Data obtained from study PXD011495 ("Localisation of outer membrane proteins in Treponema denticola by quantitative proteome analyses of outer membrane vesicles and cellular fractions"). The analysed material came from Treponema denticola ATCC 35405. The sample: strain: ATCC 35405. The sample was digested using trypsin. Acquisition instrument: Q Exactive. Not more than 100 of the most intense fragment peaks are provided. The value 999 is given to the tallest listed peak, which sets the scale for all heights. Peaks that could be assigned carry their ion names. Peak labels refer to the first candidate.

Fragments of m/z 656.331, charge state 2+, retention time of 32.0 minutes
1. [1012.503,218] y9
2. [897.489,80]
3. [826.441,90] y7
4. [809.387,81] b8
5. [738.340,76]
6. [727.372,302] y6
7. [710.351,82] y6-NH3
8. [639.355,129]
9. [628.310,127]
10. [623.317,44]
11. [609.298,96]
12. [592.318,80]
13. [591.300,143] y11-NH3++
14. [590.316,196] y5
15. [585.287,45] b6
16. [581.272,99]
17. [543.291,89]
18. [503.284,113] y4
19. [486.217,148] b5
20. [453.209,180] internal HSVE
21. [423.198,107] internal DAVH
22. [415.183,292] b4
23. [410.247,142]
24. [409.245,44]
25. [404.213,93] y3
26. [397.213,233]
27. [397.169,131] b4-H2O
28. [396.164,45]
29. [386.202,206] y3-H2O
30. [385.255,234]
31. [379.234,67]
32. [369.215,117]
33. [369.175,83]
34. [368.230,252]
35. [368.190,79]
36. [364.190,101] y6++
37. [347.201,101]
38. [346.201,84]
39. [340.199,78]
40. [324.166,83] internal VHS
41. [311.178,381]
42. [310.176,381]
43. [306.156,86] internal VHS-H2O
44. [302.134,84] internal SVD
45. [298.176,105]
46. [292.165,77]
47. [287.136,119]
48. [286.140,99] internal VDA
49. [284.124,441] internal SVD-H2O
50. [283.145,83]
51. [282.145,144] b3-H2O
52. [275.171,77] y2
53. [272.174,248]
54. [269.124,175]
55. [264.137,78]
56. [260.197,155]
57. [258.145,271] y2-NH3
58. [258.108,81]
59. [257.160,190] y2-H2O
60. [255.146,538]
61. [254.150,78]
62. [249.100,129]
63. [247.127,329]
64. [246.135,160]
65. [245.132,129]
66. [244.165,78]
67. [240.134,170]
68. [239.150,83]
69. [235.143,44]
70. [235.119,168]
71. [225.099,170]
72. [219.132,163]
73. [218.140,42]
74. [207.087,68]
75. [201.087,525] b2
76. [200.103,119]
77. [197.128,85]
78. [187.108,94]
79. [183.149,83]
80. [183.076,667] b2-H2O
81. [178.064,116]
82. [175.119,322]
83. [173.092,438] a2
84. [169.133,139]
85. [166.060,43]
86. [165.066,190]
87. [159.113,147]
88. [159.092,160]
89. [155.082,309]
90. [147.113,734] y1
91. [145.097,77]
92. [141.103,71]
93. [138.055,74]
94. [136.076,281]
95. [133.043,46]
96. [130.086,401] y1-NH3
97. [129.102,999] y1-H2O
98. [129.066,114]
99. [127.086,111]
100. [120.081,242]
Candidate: (ac)-ASVDAVHSVEQK
Probability: 0.85
Alternatives: none found
Mods: acetylation on the N-terminus | Calculated monoisotopic mass: 1310.6466 Da | Backbone bonds with an ion: 10 of 11 | Protein's organism: Treponema denticola | Order not fixed by the main ion series: A1-S2